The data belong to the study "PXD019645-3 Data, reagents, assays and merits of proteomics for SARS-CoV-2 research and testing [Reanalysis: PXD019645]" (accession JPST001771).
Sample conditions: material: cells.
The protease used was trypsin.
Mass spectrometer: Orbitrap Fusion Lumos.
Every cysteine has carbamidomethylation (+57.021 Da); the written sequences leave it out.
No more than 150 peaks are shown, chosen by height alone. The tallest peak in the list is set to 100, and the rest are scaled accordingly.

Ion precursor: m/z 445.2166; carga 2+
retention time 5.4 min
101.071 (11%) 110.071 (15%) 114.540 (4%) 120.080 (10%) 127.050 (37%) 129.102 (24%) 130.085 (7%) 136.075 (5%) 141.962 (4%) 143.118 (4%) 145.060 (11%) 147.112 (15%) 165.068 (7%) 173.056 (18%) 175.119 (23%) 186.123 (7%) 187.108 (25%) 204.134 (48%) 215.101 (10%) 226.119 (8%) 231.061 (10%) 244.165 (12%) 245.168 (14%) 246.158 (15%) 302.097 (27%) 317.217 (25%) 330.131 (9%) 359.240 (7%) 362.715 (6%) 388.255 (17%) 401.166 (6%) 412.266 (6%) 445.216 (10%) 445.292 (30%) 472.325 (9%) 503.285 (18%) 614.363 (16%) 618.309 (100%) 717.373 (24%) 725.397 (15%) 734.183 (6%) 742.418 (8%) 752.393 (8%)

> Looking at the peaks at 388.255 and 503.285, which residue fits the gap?
With a residue mass of 115.027, aspartate (D) matches the gap of 115.030.

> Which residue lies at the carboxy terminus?
K, that is, lysine.

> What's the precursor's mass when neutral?
Taking the proton mass 1.00728 off the m/z and then multiplying by 2 gives 888.419 Da.

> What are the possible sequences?
GDVDDALGK - confident, 99%

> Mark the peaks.
y1-H2O (129.102), y1-NH3 (130.085), a2 (145.060), y1 (147.112), b2 (173.056), y2-H2O (186.123), y2-NH3 (187.108), y2 (204.134), int DV (215.101), int DD (231.061), int DDA (302.097), y3 (317.217), int DVD (330.131), y4 (388.255), int VDDA (401.166), prec 2+ (445.216), y5 (503.285), y6 (618.309), y7 (717.373)

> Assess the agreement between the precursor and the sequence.
By calculation the m/z is 445.2167, which means an error of -0.3 ppm.

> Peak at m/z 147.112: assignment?
m/z 147.112 is y1: the last residue (K), charge 1+.

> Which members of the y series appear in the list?
y1, y2, y3, y4, y5, y6 and y7.